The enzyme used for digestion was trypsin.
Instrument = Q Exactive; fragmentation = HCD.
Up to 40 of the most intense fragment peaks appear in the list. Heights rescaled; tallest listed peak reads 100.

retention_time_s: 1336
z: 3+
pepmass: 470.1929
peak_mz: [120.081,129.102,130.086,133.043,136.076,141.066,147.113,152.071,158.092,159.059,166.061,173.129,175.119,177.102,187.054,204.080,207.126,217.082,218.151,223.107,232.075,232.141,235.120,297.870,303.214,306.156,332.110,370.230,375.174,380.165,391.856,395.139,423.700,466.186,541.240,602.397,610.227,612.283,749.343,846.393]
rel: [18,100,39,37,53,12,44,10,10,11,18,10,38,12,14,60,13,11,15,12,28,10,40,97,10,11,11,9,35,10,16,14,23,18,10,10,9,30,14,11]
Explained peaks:
m/z 147.11: y1+
m/z 218.15: y2+
m/z 541.24: y4+
m/z 612.28: y5+
m/z 749.34: y6+
m/z 375.17: y6++
m/z 846.39: y7+
m/z 423.70: y7++
m/z 232.08: b2+
m/z 129.10: y1-H2O+
m/z 130.09: y1-NH3+
m/z 133.04: a1+
m/z 204.08: a2+
m/z 207.13: int. PH-CO
m/z 217.08: int. TD
m/z 235.12: int. PH
m/z 306.16: int. PHA
m/z 332.11: int. TDD
m/z 395.14: int. AC[+57.0215]Y
m/z 466.19: int. PHAC[+57.0215]
m/z 136.08: immonium Y
Rank 1: C[+57.0215]ATDDPHAC[+57.0215]YAK
Confidence in the match: 99%
Not ruled out: none
Theoretical neutral mass: 1407.5547 Da
Precursor mass error: +1.5 ppm
Bond coverage: 7 of 11
Termini: one end was not made by the enzyme
Residues whose order the peaks leave open: C1-A2, T3-D5, C9-Y10